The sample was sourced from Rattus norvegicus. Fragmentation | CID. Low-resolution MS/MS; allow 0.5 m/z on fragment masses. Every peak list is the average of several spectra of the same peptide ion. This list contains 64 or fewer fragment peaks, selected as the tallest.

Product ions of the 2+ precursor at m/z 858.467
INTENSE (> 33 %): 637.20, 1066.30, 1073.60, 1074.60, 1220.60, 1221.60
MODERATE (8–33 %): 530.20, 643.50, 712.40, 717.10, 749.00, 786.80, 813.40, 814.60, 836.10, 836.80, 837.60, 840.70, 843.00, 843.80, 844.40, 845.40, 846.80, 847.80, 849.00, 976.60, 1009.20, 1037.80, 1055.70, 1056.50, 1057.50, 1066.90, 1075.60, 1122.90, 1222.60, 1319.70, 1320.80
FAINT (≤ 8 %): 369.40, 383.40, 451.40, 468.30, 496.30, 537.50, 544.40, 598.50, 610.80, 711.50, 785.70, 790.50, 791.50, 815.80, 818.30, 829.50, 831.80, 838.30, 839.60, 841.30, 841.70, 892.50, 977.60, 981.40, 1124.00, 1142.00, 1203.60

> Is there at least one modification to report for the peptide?
No, nothing to report.

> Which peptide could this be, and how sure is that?
LGLLVFPYTHQNWK
Match confidence: 99%
Alternative assignments: none close

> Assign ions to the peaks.
369.40 a4; 496.30 b5; 537.50 y8(2+); 610.80 y9(2+); 643.50 b6; 712.40 y5; 717.10 y11(2+); 813.40 y6; 976.60 y7; 977.60 y7 isotope; 1073.60 y8; 1074.60 y8 isotope; 1203.60 y9-NH3; 1220.60 y9; 1221.60 y9 isotope; 1319.70 y10; 1320.80 y10 isotope

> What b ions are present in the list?
b5 and b6.